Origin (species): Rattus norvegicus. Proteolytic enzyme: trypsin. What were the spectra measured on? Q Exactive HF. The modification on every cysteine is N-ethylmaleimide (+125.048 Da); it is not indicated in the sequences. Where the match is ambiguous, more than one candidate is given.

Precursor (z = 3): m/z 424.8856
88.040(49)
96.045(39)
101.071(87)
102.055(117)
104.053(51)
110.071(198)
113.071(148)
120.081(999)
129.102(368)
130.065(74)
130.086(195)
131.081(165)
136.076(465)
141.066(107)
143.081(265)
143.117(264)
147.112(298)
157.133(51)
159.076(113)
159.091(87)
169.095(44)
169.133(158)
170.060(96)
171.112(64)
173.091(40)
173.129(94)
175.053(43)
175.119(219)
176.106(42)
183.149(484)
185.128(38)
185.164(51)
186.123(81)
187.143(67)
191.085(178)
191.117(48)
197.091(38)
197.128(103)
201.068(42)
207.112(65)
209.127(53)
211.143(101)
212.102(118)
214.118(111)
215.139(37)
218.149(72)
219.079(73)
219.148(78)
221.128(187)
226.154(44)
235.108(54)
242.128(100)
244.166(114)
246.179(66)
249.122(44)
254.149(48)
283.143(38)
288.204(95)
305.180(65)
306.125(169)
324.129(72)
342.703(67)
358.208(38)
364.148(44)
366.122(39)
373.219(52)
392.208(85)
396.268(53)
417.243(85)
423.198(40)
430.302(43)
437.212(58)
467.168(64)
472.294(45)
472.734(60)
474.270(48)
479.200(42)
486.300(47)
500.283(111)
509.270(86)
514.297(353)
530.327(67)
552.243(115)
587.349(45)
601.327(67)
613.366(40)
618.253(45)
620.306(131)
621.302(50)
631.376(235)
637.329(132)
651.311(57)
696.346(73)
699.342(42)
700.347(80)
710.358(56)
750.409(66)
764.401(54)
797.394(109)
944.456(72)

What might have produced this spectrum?
1. GTAVFTCHIAK [secure, 99%]

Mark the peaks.
imm. F (120.081); y(1)-H2O (129.102); y(1) (147.112); imm. H (110.071); y(1)-NH3 (130.086); a(2) (131.081); b(3)-H2O (212.102); b(2) (159.076); y(6) (797.394); b(2)-H2O (141.066); y(5) (696.346); y(7) (944.456); y(2) (218.149); internal TCH (467.168); y(7)^2+ (472.734)

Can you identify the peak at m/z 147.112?
The peak at m/z 147.112 is y(1): the last residue (K), charge 1+.

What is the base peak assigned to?
The signal at m/z 120.081 is annotated imm. F: the immonium ion of phenylalanine.

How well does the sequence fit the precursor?
Taking 424.8850 as the calculated m/z, the error equals +1.4 ppm.